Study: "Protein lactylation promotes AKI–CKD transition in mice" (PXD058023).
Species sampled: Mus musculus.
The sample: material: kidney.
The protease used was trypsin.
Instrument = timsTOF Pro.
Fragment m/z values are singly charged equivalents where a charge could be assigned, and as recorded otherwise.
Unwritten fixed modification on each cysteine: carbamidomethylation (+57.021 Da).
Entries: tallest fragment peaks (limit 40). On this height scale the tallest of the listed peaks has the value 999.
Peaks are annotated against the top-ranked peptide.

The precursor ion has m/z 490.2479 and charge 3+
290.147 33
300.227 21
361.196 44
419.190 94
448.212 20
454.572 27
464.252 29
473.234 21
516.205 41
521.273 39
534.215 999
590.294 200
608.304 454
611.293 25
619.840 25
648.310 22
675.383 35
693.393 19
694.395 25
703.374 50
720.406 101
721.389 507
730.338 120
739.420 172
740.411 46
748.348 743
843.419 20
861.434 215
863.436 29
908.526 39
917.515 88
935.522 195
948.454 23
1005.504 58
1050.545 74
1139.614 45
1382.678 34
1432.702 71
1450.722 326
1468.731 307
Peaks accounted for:
y2 +DR	290.147
y3 +E	419.190
y4 +D	534.215
y5 +K[+86.0368]	748.348
y6 +L	861.434
y7 +S	948.454
b4	464.252
b5 +G	521.273
b6 +S	608.304
b7 +L	721.389
b7(2+)	361.196
b8 +K[+86.0368]	935.522
b9 +D	1050.545
b10(2+) +E	590.294
y4-H2O	516.205
y5-H2O	730.338
y6-H2O	843.419
y10-H2O(2+)	611.293
b7-H2O	703.374
b8-H2O	917.515
a7	693.393
precursor	1468.731
Candidate peptides:
1. KTSFGSLK[+86.0368]DEDR (90%)
Modified residues: hydroxyisobutyrylation on K8
Elemental formula: C62H101N17O24
Calculated mass: 1467.7205 Da
Cleavages seen: 7 of 11
Protein: NADH dehydrogenase [ubiquinone] flavoprotein 1, mitochondrial (Ndufv1, Q91YT0)
Location: 29-40
Taxon: Mus musculus
Order not shown by the fragments: K1-F4, D11-R12